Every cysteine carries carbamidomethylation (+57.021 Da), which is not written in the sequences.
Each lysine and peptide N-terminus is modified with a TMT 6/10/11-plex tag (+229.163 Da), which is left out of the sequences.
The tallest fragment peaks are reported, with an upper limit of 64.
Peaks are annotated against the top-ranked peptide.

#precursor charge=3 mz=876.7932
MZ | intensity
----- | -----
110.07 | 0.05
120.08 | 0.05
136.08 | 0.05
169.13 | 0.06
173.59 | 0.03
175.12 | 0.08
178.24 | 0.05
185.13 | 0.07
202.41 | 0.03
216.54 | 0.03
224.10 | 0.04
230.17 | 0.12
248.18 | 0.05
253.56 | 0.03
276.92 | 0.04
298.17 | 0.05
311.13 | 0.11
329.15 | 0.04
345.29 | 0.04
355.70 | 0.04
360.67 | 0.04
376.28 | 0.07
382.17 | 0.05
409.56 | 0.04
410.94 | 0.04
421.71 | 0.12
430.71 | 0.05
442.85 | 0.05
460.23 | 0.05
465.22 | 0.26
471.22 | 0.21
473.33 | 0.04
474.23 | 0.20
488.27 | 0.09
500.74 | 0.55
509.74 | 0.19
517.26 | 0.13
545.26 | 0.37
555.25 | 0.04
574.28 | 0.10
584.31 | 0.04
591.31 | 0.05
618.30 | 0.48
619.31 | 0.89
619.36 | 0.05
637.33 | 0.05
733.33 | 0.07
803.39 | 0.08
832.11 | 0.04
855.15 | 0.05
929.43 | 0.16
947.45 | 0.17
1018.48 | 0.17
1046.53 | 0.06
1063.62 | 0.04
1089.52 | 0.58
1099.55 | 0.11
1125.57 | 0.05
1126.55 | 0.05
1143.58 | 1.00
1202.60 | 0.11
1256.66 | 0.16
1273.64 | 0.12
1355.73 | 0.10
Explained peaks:
- 175.12: y1
- 185.13: int AI
- 230.17: tag ion
- 298.17: int PVT
- 329.15: int PSGS
- 471.22: int PSGSAA
- 488.27: b3
- 517.26: y4
- 591.31: a4
- 618.30: y5
- 619.31: b4
- 733.33: y6
- 803.39: b6
- 929.43: b8-H2O
- 1018.48: b9
- 1046.53: y9
- 1089.52: b10
- 1125.57: y10-H2O
- 1126.55: y10-NH3
- 1143.58: y10
- 1202.60: b11
- 1256.66: y11
- 1273.64: b12
- 1355.73: y12
Call: NSGMPSGSAAIAVLPVTLDTPMNR
Confidence in the match: almost certain, 99%
Mods: only the fixed ones
Precursor error: -1.4 ppm
Matched intensity: 58%
Bond coverage: 14 of 23
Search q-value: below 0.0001
Protein: Dihydropteridine reductase (QDPR, A0ABI7Z0V0)
Protein's organism: Felis catus
Observed mass: 2627.358 Da

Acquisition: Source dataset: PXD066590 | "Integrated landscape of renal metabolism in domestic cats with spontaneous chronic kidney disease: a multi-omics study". Material from Felis catus was analysed. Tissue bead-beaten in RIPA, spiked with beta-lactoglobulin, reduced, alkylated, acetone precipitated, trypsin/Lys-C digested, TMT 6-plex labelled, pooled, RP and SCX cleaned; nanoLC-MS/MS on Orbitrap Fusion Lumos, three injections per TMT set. Digested with trypsin. Instrument: Orbitrap Fusion Lumos.